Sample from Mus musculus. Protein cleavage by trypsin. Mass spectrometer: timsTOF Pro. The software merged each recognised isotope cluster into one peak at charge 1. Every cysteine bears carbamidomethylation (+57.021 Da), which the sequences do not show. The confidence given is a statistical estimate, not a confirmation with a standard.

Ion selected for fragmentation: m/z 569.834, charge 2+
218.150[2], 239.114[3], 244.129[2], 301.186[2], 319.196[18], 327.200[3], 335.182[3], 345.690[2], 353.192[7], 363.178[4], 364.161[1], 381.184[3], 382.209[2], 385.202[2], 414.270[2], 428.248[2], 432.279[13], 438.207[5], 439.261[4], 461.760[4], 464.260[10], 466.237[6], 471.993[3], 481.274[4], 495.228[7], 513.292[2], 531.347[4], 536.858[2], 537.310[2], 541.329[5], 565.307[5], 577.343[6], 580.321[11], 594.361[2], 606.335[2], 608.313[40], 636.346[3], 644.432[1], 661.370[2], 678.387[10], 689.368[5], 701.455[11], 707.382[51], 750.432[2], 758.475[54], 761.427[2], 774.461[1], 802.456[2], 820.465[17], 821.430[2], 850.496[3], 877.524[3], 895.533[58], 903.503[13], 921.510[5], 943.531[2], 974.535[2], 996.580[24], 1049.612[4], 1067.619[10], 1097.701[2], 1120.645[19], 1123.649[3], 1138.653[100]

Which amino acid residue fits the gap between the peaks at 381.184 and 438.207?
Observed 57.023, residue mass 57.021, matched to glycine (G).

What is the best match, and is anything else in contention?
AATHGGIVITAK (confident)

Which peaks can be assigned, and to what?
y2 218.150, b6-H2O^2 239.114, b3 244.129, y3-H2O 301.186, y3 319.196, int(GGIV) 327.200, a4 353.192, b4-H2O 363.178, b4 381.184, y4-H2O 414.270, y4 432.279, b5 438.207, y9-H2O^2 439.261, b6 495.228, y5 531.347, a7 580.321, b7 608.313, y6 644.432, b8-H2O 689.368, y7 701.455, b8 707.382, y8 758.475, b9-H2O 802.456, b9 820.465, y9-H2O 877.524, y9 895.533, b10-H2O 903.503, b10 921.510, b11-H2O 974.535, y10 996.580, y11-H2O 1049.612, y11 1067.619, p 1138.653

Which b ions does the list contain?
b3, b4, b5, b6, b7, b8, b9 and b10.

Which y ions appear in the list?
y2, y3, y4, y5, y6, y7, y8, y9, y10 and y11.